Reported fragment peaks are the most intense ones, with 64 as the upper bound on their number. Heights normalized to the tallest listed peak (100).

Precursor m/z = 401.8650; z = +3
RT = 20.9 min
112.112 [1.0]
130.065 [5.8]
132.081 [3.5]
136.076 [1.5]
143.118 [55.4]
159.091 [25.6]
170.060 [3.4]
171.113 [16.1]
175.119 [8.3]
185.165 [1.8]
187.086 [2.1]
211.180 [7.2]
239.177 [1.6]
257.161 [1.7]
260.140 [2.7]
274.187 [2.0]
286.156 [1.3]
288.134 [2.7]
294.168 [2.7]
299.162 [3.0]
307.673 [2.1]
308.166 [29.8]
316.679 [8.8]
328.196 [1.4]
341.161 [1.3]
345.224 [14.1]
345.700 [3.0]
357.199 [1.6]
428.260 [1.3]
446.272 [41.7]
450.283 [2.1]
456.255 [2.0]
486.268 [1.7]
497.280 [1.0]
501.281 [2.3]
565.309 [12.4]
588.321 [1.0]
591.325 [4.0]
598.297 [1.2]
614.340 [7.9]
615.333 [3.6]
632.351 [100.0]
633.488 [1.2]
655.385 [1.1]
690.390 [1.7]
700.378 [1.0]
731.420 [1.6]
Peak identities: 136.076 = imm Y | 159.091 = imm W | 175.119 = y1 | 260.140 = a2 | 288.134 = b2 | 700.378 = y5
Proposed peptide: TWTDYYAKR
Estimated probability: 0.90
Other possibilities: none found
Share of listed intensity explained: 10%; Bond coverage: 3 of 8; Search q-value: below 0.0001; Protein match: Sulfatase (Amuc_1074, B2UR15); Location: 295-303; Protein's organism: Akkermansia muciniphila; Precursor neutral mass: 1202.573 Da
Probably mixed in: AVWTAVR (2+, m/z 401.73): 171.113 = b2 | 274.187 = y2 | 345.224 = y3 | 446.272 = y4 | 632.351 = y5 | 731.420 = y6

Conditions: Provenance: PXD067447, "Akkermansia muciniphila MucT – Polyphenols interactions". Origin (species): Akkermansia muciniphila ATCC BAA-835. Sample conditions: strain: MucT (ATCC BAA-835); material: cells; medium: basal medium; treatment: vehicle control; time: 21 h. The digest was prepared with trypsin. The mass spectrometer used was Orbitrap Exploris 480, with HCD as the fragmentation method.